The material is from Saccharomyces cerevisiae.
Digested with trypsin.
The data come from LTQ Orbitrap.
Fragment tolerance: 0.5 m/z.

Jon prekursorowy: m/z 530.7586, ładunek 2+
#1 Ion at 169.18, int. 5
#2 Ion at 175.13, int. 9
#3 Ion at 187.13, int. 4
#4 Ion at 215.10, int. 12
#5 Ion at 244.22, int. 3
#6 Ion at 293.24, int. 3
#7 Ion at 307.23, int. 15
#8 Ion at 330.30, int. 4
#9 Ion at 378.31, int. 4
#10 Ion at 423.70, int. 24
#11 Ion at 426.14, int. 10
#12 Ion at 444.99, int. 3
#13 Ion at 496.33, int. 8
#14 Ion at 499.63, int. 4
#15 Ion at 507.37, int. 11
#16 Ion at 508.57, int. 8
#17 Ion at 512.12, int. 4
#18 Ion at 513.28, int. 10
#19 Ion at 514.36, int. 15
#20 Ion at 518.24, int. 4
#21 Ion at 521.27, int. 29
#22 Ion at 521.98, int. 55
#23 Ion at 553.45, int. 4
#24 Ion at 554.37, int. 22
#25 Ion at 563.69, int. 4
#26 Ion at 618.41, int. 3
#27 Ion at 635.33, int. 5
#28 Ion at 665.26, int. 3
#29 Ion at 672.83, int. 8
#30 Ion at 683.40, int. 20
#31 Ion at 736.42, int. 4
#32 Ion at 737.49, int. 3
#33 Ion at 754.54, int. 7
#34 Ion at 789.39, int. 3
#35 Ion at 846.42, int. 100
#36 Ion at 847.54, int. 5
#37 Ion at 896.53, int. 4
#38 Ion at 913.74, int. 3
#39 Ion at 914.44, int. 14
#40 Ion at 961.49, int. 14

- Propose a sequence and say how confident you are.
  VDYEQLC[Carbamidomethyl]K[Label:13C(6)]
ID confidence: 99%

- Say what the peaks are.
  * 846.42 = y6
* 521.98 = p-18^2
* 423.70 = y6^2
* 554.37 = y4
* 683.40 = y5
* 961.49 = y7
* 215.10 = b2
* 507.37 = b4
* 426.14 = y3
* 847.54 = y6 isotope
* 635.33 = b5
* 378.31 = b3
* 187.13 = a2
* 618.41 = b5-17

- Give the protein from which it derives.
  Phosphoacetylglucosamine mutase (PCM1, P38628), residues 3 to 10.

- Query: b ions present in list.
  b2, b3, b4 and b5.

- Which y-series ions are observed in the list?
  y3, y4, y5, y6 and y7.